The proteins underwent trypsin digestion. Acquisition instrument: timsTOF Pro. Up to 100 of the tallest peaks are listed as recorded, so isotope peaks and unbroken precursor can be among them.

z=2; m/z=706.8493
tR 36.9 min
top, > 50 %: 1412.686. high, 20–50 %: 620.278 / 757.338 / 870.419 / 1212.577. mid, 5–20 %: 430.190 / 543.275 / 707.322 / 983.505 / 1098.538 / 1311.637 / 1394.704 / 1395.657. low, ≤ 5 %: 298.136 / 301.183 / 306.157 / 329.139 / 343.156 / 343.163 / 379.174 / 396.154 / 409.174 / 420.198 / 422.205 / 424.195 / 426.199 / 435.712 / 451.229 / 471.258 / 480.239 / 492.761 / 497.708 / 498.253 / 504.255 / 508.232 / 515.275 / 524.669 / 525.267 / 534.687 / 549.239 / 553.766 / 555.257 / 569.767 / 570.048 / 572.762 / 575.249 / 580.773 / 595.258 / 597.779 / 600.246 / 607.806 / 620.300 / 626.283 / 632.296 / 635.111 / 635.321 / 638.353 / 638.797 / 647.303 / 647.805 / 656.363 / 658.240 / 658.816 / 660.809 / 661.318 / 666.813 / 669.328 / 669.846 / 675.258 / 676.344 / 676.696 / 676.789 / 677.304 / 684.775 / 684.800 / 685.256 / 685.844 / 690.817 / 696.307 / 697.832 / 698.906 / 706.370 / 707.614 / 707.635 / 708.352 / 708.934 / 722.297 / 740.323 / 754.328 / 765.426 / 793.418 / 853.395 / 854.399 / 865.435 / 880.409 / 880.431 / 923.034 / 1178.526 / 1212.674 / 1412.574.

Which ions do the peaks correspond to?
y2+ 306.157 | y3+ 420.198 | y4+ 549.239 | y5+ 620.278 | y6+ 757.338 | y6++ 379.174 | y7+ 870.419 | y7++ 435.712 | y8+ 983.505 | y9+ 1098.538 | y10+ 1212.577 | y11+ 1311.637 | b4+ 430.190 | b5+ 543.275 | b6+ 656.363 | b7+ 793.418 | y6-NH3+ 740.323 | y7-NH3+ 853.395 | y10-H2O++ 597.779 | y11-NH3++ 647.805 | b3-NH3+ 298.136 | b5-H2O+ 525.267 | b6-H2O+ 638.353 | a7+ 765.426 | precursor-H2O++ 697.832 | precursor+ 1412.686 | int IHAE 451.229 | y7-NH3+ M+1 854.399

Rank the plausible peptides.
TVNDIIHAENMR
Probability correct: 99%
Next best: nothing close

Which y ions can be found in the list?
y2, y3, y4, y5, y6, y7, y8, y9, y10 and y11.

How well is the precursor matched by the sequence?
Against the calculated m/z of 706.8512, the error is -2.7 ppm.

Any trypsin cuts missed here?
Count: 0.

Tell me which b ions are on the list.
b4, b5, b6 and b7.